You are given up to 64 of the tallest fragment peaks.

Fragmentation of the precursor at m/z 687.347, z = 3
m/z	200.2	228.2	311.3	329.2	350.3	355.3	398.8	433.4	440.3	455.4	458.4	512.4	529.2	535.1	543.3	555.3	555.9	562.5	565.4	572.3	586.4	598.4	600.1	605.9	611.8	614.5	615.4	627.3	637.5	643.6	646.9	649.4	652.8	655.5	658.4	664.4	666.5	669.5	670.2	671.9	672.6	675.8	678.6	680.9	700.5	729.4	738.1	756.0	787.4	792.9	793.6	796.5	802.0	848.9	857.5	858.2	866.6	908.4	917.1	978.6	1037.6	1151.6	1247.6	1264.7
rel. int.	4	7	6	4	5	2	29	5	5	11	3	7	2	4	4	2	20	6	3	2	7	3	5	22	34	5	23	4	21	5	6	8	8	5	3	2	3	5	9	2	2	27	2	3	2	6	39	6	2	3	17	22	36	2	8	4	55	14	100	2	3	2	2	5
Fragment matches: 200.2 -> a2 | 228.2 -> b2 | 311.3 -> b3-H2O | 329.2 -> b3 | 398.8 -> y5^2 | 433.4 -> y2 | 440.3 -> b4-H2O | 455.4 -> y6^2 | 458.4 -> b4 | 555.9 -> y8^2 | 562.5 -> y3 | 586.4 -> b5 | 605.9 -> y14-H2O^3 | 611.8 -> y14^3 | 637.5 -> y9^2 | 649.4 -> y15^3 | 680.9 -> y10^2 | 700.5 -> b6 | 738.1 -> y11^2 | 787.4 -> b7 | 796.5 -> y5 | 802.0 -> y12^2 | 866.6 -> y13^2 | 908.4 -> y14-H2O^2 or y14-NH3^2 | 917.1 -> y14^2 | 1037.6 -> b9 | 1151.6 -> b10 | 1264.7 -> b11
Proposed peptide: NLTEQNSYSNIPHEGK[TMT6plex], probability 99%
Modifications: a TMT 6/10/11-plex tag on K16; Theoretical neutral mass: 2059.0173 Da; Matched intensity: 70%; Bonds covered: 13 of 15; Measured neutral mass: 2059.019 Da; Order not fixed by the main ion series: P12-H13, G15-K16

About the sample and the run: The sample was obtained from Homo sapiens. Sample conditions: run type: fraction series; strain: Jurkat; material: cells; health: T-cell acute lymphoblastic leukemia cell line; time: 4 hours; tmt channels: vehicle (DMSO) x3, ALV1 1 µM, ALV2 1 µM; fraction: 18. The protease used was trypsin. Fragmentation: CID; instrument: Orbitrap Fusion Lumos. MS2 resolution: low (0.5 m/z tolerance).